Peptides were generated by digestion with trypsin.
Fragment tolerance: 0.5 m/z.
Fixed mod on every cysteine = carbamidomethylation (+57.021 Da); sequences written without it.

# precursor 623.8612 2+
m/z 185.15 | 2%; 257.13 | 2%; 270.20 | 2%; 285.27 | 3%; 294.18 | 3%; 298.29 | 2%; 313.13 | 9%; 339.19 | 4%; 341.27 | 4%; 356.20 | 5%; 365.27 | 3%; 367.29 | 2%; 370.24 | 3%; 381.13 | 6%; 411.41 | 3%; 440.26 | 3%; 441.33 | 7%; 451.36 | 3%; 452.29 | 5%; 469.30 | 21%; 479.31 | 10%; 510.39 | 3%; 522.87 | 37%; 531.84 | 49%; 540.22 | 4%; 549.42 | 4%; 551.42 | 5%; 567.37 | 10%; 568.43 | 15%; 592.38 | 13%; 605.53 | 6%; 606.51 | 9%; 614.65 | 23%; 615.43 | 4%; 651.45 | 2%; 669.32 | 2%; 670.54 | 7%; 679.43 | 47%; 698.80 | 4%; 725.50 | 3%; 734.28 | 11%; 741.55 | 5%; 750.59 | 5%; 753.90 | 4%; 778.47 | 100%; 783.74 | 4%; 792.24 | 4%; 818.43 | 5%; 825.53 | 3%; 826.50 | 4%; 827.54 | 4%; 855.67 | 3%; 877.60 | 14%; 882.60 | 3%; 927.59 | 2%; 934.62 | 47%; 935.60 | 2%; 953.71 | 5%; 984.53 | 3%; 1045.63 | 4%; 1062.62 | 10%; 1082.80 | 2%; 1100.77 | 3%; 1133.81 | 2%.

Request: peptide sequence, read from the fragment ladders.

The precursor at m/z 623.8612, charge 2+, has a neutral mass of 1245.708 Da.

Beginning at water plus a proton (19.018), read the y ions from the C-terminus:
y2 294.18: +275.16 = a gap that may be C(+57.02) + D, or F + K/Q, or K/Q + M(+15.99) (this step gives no order)
y3 365.27: +71.09 = A
y4 479.31: +114.04 = N
y5 592.38: +113.07 = L/I
y6 679.43: +87.05 = S
y7 778.47: +99.04 = V
y8 877.60: +99.13 = V
y9 934.62: +57.02 = G
y10 1062.62: +128.00 = K/Q
y11 1133.81: +71.19 = A
Mass difference, last y ion to MH+: 112.91 = L/I

For the b series, read from the N-terminus and start from a proton (1.007):
b2 185.15: +184.14 = a gap that may be A + L/I, or P + S (this step gives no order)
b3 313.13: +127.98 = K/Q
b4 370.24: +57.11 = G
b5 469.30: +99.06 = V
b6 568.43: +99.13 = V
b ion 882.60: +314.17 = a gap that may be K/Q + W (this step gives no order)
b ion 953.71: +71.11 = A
b ion 1100.77: +147.06 = F
MH+ minus water minus the last b ion: 127.93 = K/Q

The peptide in the match is IAQGVVSINAFK, at 1245.708 Da by calculation. The mass differences alone cannot distinguish L from I or K from Q.

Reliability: 0.99
Assignments:
294.18 → y2
365.27 → y3
479.31 → y4
592.38 → y5
679.43 → y6
778.47 → y7
877.60 → y8
934.62 → y9
1062.62 → y10
531.84 → y10 2+
1133.81 → y11
567.37 → y11 2+
185.15 → b2
313.13 → b3
370.24 → b4
469.30 → b5
568.43 → b6
882.60 → b9
953.71 → b10
1100.77 → b11
1045.63 → y10-NH3
522.87 → y10-H2O 2+
451.36 → b5-H2O
452.29 → b5-NH3
551.42 → b6-NH3
750.59 → b8-H2O
935.60 → b10-H2O
285.27 → a3
441.33 → a5
614.65 → precursor-H2O 2+